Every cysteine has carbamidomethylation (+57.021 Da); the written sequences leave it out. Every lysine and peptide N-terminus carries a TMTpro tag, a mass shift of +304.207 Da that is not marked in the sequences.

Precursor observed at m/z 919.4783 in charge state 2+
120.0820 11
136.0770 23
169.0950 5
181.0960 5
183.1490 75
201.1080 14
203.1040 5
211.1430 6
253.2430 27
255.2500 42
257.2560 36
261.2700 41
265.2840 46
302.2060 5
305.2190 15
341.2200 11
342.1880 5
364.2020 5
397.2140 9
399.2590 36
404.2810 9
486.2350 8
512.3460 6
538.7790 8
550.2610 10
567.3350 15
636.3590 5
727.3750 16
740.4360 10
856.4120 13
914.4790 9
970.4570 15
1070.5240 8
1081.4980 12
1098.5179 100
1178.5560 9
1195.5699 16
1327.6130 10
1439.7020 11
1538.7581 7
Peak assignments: {"immonium Y": 136.0770, "internal LP-CO": 183.1490, "internal LP": 211.1430, "y3+": 302.2060, "y4+": 399.2590, "b1+": 404.2810, "y5+": 512.3460, "b3+": 727.3750, "y7+": 740.4360, "b4+": 856.4120, "b5+": 970.4570, "a6+": 1070.5240, "b6-NH3+": 1081.4980, "b6+": 1098.5179, "b7-NH3+": 1178.5560, "b7+": 1195.5699, "b9+": 1439.7020}
Interpretation: VYCENQPMLPIGL [0.99]
Mods: only the fixed ones; Monoisotopic mass: 1836.9439 Da; Precursor mass error: -1.0 ppm; Backbone bonds with an ion: 9 of 12; Protein match: Casein kinase II subunit beta (Csnk2b, G3HZG2); Organism: Cricetulus griseus; Measured neutral mass: 1836.942 Da; Specificity: one end was not made by the enzyme

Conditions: The sample was taken from Cricetulus griseus. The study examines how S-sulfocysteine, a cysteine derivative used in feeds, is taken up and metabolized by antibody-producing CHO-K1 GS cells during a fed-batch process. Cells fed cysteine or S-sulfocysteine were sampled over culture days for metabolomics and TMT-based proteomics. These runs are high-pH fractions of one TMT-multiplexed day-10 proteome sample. The sample: run type: fraction series; strain: CHO-K1 GS; material: cells; extract: tryptic peptides, high pH reversed-phase fraction; fraction: fraction 3. Digestion enzyme: trypsin. What were the spectra measured on? timsTOF Pro.